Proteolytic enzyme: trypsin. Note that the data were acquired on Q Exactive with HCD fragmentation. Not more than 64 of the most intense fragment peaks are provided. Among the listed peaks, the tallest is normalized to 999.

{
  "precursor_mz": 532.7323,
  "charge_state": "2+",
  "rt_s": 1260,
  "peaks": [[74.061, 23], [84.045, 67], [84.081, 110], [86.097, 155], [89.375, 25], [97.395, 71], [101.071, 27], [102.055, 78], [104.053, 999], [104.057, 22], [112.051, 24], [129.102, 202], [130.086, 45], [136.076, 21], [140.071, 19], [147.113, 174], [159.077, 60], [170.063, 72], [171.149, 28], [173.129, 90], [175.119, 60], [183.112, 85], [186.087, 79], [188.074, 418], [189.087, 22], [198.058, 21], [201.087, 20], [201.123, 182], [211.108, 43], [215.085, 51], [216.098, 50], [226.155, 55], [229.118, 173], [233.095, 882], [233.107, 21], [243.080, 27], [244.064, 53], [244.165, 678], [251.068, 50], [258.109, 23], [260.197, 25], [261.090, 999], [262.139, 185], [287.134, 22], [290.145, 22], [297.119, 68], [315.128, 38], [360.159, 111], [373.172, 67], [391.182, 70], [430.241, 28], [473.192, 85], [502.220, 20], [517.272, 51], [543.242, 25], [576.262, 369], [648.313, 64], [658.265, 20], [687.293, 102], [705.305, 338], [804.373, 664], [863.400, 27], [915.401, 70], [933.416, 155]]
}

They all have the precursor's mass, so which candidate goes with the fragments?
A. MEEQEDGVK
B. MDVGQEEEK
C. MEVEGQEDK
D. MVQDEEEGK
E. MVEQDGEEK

C, sequence MEVEGQEDK. The counts of b and y ions that match are 4 for A, 3 for B, 9 for C, 2 for D and 4 for E.

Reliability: 0.99
Identified fragments: y_1 = 147.113, y_2 = 262.139, y_3 = 391.182, y_5 = 576.262, y_6 = 705.305, y_7 = 804.373, y_8 = 933.416, b_2 = 261.090, b_3 = 360.159, y_1-H2O = 129.102, y_1-NH3 = 130.086, y_3-H2O = 373.172, y_4-NH3 = 502.220, y_6-H2O = 687.293, y_8-H2O = 915.401, b_2-H2O = 243.080, a_2 = 233.095, int(GQ) = 186.087, int(EV-CO) = 201.123, int(EV-H2O) = 211.108, int(EV) = 229.118, int(QE) = 258.109, int(EGQ-H2O) = 297.119, int(EGQ) = 315.128, E-H2O immonium = 84.045, K-NH3 immonium = 84.081, Q immonium = 101.071, E immonium = 102.055, M immonium = 104.053